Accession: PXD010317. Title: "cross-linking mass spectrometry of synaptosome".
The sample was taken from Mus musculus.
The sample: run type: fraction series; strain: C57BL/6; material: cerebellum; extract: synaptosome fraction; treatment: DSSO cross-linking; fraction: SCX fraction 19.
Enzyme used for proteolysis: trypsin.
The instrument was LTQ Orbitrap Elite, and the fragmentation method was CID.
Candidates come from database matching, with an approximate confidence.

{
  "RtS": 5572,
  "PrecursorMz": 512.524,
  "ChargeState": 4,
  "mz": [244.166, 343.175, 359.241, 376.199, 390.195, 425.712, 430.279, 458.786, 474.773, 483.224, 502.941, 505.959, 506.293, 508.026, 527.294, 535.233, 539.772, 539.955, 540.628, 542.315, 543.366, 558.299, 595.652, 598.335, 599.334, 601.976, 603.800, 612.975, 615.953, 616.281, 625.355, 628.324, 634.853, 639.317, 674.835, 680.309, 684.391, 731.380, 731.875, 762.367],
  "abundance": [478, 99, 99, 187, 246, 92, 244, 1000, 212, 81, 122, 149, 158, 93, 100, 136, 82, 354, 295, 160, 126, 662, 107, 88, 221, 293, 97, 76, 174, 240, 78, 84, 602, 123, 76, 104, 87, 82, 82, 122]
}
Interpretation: AGQHSQAVADLQAALRADPK 99%
Modified residues: none; Theoretical neutral mass: 2046.0606 Da; Intensity explained: 42%; Bond coverage: 11 of 19; Organism: Mus musculus; Neutral mass: 2046.067 Da
Peak annotations: 244.166: y2, 599.334: y11++, 634.853: y12++, 684.391: y13++, 680.309: b7, 390.195: b8++, 425.712: b9++, 483.224: b10++, 539.772: b11++, 603.800: b12++, 639.317: b13++, 674.835: b14++, 731.380: b15++, 539.955: b16+++, 601.976: b18+++, 508.026: prec-H2O++++, 343.175: int RAD, 731.875: b15++ M+1